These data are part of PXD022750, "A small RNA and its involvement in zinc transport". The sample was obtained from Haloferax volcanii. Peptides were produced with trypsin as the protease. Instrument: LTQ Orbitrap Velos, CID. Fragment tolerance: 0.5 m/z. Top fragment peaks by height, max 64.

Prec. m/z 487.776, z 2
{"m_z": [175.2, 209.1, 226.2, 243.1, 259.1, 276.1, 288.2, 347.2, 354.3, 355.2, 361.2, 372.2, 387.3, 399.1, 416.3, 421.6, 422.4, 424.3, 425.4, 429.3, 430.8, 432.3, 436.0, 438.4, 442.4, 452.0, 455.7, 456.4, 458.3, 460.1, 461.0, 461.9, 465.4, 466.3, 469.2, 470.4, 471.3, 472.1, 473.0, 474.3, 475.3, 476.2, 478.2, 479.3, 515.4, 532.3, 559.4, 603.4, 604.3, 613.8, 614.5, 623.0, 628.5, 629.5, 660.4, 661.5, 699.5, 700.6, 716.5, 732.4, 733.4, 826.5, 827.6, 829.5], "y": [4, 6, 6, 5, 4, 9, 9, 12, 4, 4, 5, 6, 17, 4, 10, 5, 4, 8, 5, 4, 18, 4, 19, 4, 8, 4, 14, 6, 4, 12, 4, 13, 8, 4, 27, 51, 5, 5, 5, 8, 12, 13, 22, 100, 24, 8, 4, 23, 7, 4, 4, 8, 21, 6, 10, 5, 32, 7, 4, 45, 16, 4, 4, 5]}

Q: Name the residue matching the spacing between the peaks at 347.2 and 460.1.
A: Delta = 112.9; match: leucine or isoleucine (L/I) (residue mass 113.1).

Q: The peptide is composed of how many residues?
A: Its length is 8 residues.

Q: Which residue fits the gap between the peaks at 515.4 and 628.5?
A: Observed difference: 113.1. Matching residue: leucine or isoleucine (L/I). Residue mass: 113.1.

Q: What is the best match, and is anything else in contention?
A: M[+15.9949]QAIVQLR (confidence 0.99)

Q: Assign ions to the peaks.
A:
| m/z | ion |
|---|---|
| 175.2 | y1+ |
| 259.1 | b2-NH3+ |
| 276.1 | b2+ |
| 288.2 | y2+ |
| 347.2 | b3+ |
| 416.3 | y3+ |
| 432.3 | a4+ |
| 460.1 | b4+ |
| 461.0 | b4+ isotope |
| 515.4 | y4+ |
| 559.4 | b5+ |
| 628.5 | y5+ |
| 629.5 | y5+ isotope |
| 699.5 | y6+ |
| 700.6 | y6+ isotope |

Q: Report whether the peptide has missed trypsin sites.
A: It has none.

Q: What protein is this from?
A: Large ribosomal subunit protein uL30 (rpl30, A0A8T5CUY6), residues 1 to 8.